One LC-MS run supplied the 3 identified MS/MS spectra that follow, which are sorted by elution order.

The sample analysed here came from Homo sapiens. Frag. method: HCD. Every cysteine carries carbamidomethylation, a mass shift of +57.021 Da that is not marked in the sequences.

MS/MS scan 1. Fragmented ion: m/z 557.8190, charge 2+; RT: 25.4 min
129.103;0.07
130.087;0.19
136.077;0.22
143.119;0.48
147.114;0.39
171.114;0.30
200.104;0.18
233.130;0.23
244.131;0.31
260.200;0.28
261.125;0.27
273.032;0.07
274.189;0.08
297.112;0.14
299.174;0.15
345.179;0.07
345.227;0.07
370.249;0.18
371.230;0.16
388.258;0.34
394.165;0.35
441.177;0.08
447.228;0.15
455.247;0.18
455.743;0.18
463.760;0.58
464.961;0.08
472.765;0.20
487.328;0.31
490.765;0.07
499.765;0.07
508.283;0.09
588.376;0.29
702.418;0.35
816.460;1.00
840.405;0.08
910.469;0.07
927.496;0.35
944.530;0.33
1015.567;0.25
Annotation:
816.460: y7
463.760: y8-H2O++
143.119: a2
147.114: y1
702.418: y6
927.496: y8-NH3
388.258: y3
944.530: y8
487.328: y4
171.114: b2
588.376: y5
260.200: y2
1015.567: y9
472.765: y8++
130.087: y1-NH3
370.249: y3-H2O
200.104: internal AQ
371.230: y3-NH3
299.174: b3
508.283: y9++
499.765: y9-NH3++
129.103: y1-H2O
Suggested sequence: VAQNNTVQIK
Estimated confidence: 99%

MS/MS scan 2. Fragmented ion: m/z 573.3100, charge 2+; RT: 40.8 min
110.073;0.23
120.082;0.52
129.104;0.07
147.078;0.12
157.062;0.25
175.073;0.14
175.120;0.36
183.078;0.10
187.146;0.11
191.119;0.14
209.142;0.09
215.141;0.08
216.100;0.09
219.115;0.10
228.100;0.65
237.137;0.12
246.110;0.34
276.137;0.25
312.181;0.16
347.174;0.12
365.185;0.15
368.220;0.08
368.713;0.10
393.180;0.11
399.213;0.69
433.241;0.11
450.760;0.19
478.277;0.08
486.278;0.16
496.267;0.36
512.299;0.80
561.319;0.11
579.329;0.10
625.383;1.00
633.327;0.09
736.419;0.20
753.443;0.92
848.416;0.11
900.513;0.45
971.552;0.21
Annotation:
625.383: y5
753.443: y6
512.299: y4
399.213: y3
228.100: b3-H2O
120.082: immonium F
900.513: y7
175.120: y1
246.110: b3
157.062: b2-H2O
276.137: internal FQ
110.073: immonium H
971.552: y8
736.419: y6-NH3
450.760: y7++
312.181: y2
486.278: y8++
365.185: a4
175.073: b2
191.119: internal AF-CO
147.078: a2
347.174: internal AFQ
393.180: b4
368.713: y6-NH3++
219.115: internal AF
368.220: y6-H2O++
Suggested sequence: SSAFQLLSHR
Estimated confidence: 99%

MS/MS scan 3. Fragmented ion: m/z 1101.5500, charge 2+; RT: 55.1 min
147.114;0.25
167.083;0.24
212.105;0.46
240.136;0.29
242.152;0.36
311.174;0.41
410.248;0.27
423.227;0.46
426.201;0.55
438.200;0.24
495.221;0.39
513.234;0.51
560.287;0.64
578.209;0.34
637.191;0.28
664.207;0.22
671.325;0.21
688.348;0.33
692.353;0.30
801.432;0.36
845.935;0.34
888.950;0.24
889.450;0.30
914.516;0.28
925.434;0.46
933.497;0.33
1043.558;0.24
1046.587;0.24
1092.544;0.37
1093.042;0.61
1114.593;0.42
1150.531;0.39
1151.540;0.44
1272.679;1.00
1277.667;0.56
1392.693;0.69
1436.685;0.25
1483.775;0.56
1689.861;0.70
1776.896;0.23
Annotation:
1689.861: y14
1392.693: y11
560.287: y4
1093.042: precursor-NH3++
1277.667: y10
426.201: b4
513.234: b5
423.227: y3
925.434: b9
1114.593: y9
311.174: b3
495.221: b5-H2O
1092.544: precursor-H2O++
242.152: internal LQ
801.432: y6
688.348: y5
889.450: y15++ 13C
240.136: b2
914.516: y7
147.114: y1
1043.558: y8
888.950: y15++
1776.896: y15
671.325: y5-NH3
Suggested sequence: [-17.0265]-QKADSPSIDYAELLQHFEK
Estimated confidence: 99%